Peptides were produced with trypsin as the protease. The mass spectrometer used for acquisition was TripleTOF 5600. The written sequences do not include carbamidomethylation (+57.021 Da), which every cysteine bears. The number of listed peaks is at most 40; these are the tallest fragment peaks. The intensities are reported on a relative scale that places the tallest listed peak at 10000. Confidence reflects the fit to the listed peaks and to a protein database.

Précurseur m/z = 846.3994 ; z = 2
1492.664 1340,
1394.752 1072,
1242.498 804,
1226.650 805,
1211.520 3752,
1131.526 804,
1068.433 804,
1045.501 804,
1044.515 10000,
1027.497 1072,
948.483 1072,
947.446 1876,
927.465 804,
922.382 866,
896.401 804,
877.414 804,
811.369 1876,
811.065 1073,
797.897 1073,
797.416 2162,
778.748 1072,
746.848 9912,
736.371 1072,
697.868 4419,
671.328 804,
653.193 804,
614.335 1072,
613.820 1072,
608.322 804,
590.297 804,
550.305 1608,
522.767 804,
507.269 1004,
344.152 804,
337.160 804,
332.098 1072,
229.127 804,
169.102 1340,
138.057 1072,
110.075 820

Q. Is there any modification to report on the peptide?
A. Yes, the peptide has phosphorylation on S6.

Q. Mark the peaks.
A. y9 (1044.515), y13^2 (746.848), y13-98^2 (697.868), y10 (1211.520), precursor-98^2 (797.416), b6-98 (550.305), y11-98^2 (613.820), y6 (736.371), y9-17 (1027.497), y4 (507.269), y11-98 (1226.650), y9^2 (522.767), y5-18 (590.297), y5 (608.322)

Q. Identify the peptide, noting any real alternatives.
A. AQPAIS(+79.97)PPNQTFGQR
Confidence: almost certain
Could also be: none

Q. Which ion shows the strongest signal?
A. The peak at m/z 1044.515 belongs to y9, i.e. the last 9 residues (PPNQTFGQR), charge 1+.

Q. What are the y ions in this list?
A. y4, y5, y6, y9, y10 and y13.